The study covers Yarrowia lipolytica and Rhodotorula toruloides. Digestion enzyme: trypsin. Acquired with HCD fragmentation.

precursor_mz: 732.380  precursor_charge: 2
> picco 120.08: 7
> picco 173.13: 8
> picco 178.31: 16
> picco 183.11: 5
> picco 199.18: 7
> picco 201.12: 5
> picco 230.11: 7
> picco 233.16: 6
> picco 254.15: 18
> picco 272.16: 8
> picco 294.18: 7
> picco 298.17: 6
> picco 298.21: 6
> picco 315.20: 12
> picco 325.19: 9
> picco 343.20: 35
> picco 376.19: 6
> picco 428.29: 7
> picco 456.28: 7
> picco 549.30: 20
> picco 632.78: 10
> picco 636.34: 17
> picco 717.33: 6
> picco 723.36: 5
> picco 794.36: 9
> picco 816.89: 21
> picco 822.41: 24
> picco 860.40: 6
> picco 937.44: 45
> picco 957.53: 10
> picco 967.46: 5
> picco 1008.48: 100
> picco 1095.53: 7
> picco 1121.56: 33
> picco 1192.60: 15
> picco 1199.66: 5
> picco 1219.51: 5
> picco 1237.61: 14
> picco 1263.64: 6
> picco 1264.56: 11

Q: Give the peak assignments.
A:
294.18: y2 +FK
549.30: y5 +PSA
636.34: y6 +S
822.41: y7 +W
937.44: y8 +D
1008.48: y9 +A
1121.56: y10 +I
1192.60: y11 +A
1263.64: y12 +A
201.12: b2 +LS
272.16: b3 +A
343.20: b4 +A
456.28: b5 +I
183.11: b2-H2O
254.15: b3-H2O
325.19: b4-H2O
173.13: a2
315.20: a4
428.29: a5
230.11: int. SAA
120.08: Imm-F

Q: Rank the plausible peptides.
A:
1. LSAAIADWSPSAFK - almost certain, 99%

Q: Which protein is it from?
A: RHTO0S03e05006g1_1 (RHTO0S_03e05006g, A0A061AKR5, Rhodotorula toruloides), residues 802 to 815; the same sequence is also encoded elsewhere (other genes: 1).